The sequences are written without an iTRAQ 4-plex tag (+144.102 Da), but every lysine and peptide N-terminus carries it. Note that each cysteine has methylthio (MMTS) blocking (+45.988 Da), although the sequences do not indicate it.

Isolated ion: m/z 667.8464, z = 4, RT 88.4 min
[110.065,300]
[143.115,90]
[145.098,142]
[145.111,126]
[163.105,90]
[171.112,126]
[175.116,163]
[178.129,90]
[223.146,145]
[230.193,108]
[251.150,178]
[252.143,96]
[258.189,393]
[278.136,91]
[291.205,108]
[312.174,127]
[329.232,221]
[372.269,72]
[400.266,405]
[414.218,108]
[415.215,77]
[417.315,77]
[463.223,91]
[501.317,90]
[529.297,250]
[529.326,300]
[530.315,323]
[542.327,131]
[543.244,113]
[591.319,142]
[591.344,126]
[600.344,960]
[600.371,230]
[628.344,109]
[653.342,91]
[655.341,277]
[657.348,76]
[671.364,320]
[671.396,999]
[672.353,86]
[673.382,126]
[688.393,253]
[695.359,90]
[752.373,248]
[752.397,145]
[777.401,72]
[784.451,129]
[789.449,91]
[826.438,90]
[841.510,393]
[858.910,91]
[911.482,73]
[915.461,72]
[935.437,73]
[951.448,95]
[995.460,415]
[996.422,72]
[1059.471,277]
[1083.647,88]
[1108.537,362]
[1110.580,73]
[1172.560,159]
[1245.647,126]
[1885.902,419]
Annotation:
145.111 → tag ion
175.116 → y1
258.189 → b1
312.174 → y2
329.232 → b2
372.269 → a3
400.266 → b3
414.218 → internal YLH
463.223 → internal GLEY
600.344 → b5
655.341 → y5
671.396 → b6
688.393 → y6-64
752.397 → y6
995.460 → y9-64
1059.471 → y9
1108.537 → y10-64
1172.560 → y10
Call: IAAEAALGLEYLHIGCTPPM(ox)VHR
Confidence: confident
Elemental formula: C115[13C]3H190N31[15N]O32S3
Precursor mass error: +4.0 ppm
Explained intensity: 46%
Bond coverage: 11 of 22
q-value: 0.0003
Residues the ladder does not order: E4-A5, L7-H13, G15-T17, P19-V21

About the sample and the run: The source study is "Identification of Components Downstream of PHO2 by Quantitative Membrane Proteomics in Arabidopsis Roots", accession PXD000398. Taxon: Arabidopsis thaliana. Experimental condition: material: root; fraction: SCX fraction 48. Proteins were digested with trypsin. Mass spectrometer used: TripleTOF 5600.